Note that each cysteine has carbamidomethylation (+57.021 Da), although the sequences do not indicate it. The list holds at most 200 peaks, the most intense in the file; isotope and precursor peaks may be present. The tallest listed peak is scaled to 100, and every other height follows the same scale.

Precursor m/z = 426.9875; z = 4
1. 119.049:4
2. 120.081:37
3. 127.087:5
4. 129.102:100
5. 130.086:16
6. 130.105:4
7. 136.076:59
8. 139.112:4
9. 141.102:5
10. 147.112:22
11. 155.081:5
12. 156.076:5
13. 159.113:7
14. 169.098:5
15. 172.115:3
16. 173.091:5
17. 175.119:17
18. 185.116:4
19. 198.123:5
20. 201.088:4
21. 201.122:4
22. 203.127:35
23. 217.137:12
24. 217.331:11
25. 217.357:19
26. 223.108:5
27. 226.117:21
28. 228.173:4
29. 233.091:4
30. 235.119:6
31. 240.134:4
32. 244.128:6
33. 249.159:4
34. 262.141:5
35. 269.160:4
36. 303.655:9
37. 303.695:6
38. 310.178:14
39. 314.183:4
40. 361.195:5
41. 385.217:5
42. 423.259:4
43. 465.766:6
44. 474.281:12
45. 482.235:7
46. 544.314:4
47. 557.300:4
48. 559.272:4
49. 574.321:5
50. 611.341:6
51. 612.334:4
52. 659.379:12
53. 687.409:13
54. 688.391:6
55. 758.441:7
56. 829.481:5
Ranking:
- KNAANYIDKLQALDK | 99%
Theoretical neutral mass: 1703.9206 Da | Error: +0.2 ppm | Matched intensity: 46% | Bonds covered: 7 of 14 | Order taken from the database: K1-A3, N5-I7, D8-K9, Q11-L13
Annotation: 129.102 -> y1-H2O, 136.076 -> imm(Y), 147.112 -> y1, 226.117 -> b2-NH3, 130.086 -> y1-NH3, 687.409 -> y6, 482.235 -> b5-NH3, 244.128 -> y2-H2O, 465.766 -> y8²⁺, 574.321 -> y5, 262.141 -> y2, 385.217 -> b4, 130.105 -> y1-H2O 13C, 314.183 -> b3, 557.300 -> y5-NH3

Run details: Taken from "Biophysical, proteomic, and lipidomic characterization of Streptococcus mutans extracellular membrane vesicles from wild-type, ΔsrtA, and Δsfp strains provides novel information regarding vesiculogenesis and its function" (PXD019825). Taxon: Streptococcus mutans serotype C. Protease for the digest: trypsin. The peptides were measured on Q Exactive HF.